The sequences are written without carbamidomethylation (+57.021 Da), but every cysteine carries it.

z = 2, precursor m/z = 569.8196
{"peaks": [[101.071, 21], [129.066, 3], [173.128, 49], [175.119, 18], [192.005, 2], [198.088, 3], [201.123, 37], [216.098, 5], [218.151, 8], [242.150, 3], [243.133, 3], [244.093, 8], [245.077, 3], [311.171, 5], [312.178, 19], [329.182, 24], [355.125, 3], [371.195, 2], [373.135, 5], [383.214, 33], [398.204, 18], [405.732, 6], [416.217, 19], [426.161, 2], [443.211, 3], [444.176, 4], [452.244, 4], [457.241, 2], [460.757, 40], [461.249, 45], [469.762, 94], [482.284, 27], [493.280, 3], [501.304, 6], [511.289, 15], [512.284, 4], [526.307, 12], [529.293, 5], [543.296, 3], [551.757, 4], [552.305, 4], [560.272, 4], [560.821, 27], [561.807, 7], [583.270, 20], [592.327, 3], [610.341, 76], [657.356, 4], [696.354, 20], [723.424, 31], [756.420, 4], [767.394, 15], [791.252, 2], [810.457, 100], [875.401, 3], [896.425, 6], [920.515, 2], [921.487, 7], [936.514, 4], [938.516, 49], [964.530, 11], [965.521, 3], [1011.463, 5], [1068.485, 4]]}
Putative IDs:
* SLQSIQVAHR [99%]
Modifications: none
Chemical formula: C48H83N17O15
Monoisotopic mass: 1137.6255 Da
Precursor error: -0.7 ppm
Intensity explained: 79%
Backbone bonds with an ion: 9 of 9
Precursor neutral mass: 1137.625 Da
Order taken from the database: none
Annotation:
y1 175.119
y2 312.178
y3 383.214
y4 482.284
y5 610.341
y6 723.424
y7 810.457
y7++ 405.732
y8 938.516
y8++ 469.762
y9++ 526.307
b2 201.123
b3 329.182
b4 416.217
b5 529.293
b6 657.356
b7 756.420
y8-NH3 921.487
y8-H2O++ 460.757
y8-NH3++ 461.249
b3-H2O 311.171
b4-H2O 398.204
b5-H2O 511.289
a2 173.128
a5 501.304
internal QS-H2O 198.088
internal QS 216.098
internal LQ 242.150
internal QSIQ 457.241
imm(Q) 101.071

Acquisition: Conditions of this sample: run type: standard. The peptide ions were fragmented by HCD. The peptides are synthetic standards.